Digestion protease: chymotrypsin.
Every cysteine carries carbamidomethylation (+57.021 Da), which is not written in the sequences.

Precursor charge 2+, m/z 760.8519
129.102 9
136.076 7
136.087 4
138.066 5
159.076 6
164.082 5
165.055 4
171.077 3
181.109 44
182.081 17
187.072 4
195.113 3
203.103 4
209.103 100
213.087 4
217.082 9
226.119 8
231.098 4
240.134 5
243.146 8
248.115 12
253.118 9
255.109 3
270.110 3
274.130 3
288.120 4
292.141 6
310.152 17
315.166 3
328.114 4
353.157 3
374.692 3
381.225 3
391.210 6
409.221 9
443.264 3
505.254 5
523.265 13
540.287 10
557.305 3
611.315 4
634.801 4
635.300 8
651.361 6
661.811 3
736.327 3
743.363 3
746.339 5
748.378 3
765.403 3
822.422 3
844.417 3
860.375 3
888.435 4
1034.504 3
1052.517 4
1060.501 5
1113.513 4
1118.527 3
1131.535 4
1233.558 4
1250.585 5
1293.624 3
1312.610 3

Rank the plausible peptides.
HATVNKNGTETDAY 99%

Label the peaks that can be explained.
y1 182.081, y2 253.118, y12 1312.610, b2 209.103, b3 310.152, b4 409.221, b5 523.265, b6 651.361, b7 765.403, b8 822.422, b10 1052.517, b12(2+) 634.801, b3-H2O 292.141, b4-H2O 391.210, b5-H2O 505.254, b7-NH3 748.378, b7-NH3(2+) 374.692, b10-H2O 1034.504, b12-H2O 1250.585, b13-NH3(2+) 661.811, a2 181.109, a4 381.225, internal GT 159.076, internal DA 187.072, internal TE-CO 203.103, internal TE-H2O 213.087, internal TD 217.082, internal TE 231.098, internal NK 243.146, internal GTE-H2O 270.110, internal GTE 288.120, internal TVN 315.166, internal TVNK 443.264, imm Y 136.076

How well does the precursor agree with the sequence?
The error is -0.7 ppm, given a calculated m/z of 760.8524.